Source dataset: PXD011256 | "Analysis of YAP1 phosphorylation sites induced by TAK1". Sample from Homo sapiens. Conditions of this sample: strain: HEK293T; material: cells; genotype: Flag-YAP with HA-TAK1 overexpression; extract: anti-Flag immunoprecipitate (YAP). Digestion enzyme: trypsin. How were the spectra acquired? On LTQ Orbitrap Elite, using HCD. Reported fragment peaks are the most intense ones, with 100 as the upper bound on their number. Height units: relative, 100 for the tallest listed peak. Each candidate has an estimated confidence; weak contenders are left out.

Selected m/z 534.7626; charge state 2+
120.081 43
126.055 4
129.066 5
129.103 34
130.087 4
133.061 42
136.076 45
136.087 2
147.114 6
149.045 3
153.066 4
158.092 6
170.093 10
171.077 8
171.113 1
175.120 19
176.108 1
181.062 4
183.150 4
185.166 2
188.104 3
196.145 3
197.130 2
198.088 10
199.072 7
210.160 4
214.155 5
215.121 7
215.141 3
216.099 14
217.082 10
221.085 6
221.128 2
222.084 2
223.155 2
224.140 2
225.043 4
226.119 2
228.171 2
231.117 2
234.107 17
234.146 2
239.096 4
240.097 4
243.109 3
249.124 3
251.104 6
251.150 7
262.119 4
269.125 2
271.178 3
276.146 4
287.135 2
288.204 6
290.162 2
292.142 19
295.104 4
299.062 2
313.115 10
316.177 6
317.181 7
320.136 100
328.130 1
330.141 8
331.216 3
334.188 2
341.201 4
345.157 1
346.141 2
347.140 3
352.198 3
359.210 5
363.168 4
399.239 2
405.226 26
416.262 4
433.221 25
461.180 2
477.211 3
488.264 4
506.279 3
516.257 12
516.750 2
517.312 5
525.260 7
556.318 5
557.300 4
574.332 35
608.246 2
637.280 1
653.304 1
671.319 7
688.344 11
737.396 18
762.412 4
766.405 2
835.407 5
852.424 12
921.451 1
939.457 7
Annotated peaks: 120.08 (immonium F) | 133.06 (y1) | 210.16 (b2-H2O) | 216.10 (y2-H2O) | 217.08 (y2-NH3) | 228.17 (b2) | 234.11 (y2) | 330.14 (internal SQN) | 331.22 (a3) | 341.20 (b3-H2O) | 347.14 (internal MSQ) | 359.21 (b3) | 363.17 (y3-H2O) | 461.18 (internal MSQN) | 477.21 (y4-H2O) | 671.32 (b6-NH3) | 688.34 (b6) | 835.41 (b7)
Ranking:
  KVMSQNFTN	very strong
PTMs: none
Calculated mass: 1067.5070 Da
Bonds covered: 5 of 8
Protein match: Ras GTPase-activating protein-binding protein 1 (G3BP1, Q13283)
Neutral mass: 1067.511 Da
Residues whose order the peaks leave open: K1-V2, S4-N6